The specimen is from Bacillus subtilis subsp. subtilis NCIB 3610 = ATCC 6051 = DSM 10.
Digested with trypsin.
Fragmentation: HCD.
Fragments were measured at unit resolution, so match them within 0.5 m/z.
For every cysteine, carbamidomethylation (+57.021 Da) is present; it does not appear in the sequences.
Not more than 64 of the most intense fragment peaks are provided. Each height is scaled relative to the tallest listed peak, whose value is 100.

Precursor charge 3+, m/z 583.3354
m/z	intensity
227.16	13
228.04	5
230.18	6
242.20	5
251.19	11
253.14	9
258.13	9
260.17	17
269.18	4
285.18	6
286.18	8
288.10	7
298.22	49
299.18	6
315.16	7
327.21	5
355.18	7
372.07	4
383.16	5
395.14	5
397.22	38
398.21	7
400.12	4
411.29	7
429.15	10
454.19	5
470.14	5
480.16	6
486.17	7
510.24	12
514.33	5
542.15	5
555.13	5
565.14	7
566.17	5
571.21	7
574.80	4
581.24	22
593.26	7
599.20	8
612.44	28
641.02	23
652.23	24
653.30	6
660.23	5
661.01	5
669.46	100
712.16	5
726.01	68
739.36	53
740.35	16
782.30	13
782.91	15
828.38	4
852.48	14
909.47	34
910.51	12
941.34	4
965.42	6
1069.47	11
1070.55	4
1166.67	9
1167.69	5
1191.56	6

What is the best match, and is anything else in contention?
AIIIGGGPCGLSAAIHLK
Match probability: 0.99

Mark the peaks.
242.20 [y2-H2O]; 260.17 [y2]; 298.22 [b3]; 397.22 [y3]; 398.21 [y3 M+1]; 510.24 [y4]; 581.24 [y5]; 612.44 [y12 2+]; 641.02 [y13 2+]; 652.23 [y6]; 653.30 [y6 M+1]; 669.46 [y14 2+]; 726.01 [y15 2+]; 739.36 [y7]; 740.35 [y7 M+1]; 782.91 [y16 2+]; 852.48 [y8]; 909.47 [y9]; 910.51 [y9 M+1]; 1069.47 [y10]; 1070.55 [y10 M+1]; 1166.67 [y11]

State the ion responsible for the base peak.
The peak at m/z 669.46 is y14 2+: the last 14 residues (GGGPCGLSAAIHLK), charge 2+.

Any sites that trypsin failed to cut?
No site was missed.

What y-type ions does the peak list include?
y2, y3, y4, y5, y6, y7, y8, y9, y10, y11, y12, y13, y14, y15 and y16.

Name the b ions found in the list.
b3.